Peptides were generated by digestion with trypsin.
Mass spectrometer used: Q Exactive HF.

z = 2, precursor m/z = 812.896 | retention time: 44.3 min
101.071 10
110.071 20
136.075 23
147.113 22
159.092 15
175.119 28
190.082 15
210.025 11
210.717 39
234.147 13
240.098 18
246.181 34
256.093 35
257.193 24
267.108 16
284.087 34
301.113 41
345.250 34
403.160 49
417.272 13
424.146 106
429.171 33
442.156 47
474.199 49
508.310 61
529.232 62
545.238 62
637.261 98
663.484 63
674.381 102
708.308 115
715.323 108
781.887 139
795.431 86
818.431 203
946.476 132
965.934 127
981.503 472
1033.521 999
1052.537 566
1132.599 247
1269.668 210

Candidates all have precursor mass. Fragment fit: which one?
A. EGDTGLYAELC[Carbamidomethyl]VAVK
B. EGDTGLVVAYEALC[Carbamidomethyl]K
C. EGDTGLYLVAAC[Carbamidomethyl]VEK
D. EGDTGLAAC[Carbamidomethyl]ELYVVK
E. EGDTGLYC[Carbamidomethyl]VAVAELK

EGDTGLAAC[Carbamidomethyl]ELYVVK, candidate D. b and y ions with a match: 4 for A, 2 for B, 2 for C, 7 for D and 2 for E.

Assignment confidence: 0.99
Identified fragments:
- y1, 147.113
- y2, 246.181
- y3, 345.250
- y4, 508.310
- y8, 981.503
- y9, 1052.537
- b8, 715.323
- b3-H2O, 284.087
- b5-H2O, 442.156
- int C[Carbamidomethyl]EL, 403.160
- int AC[Carbamidomethyl]EL, 474.199
- Imm-Y, 136.075
Probably mixed in: DGQQYWVYEHVSQGSPTITSR/3 at m/z 813.39, with y1 175.119, b3 301.113, b4 429.171, y6 674.381, y8 818.431, y10 1033.521, y11 1132.599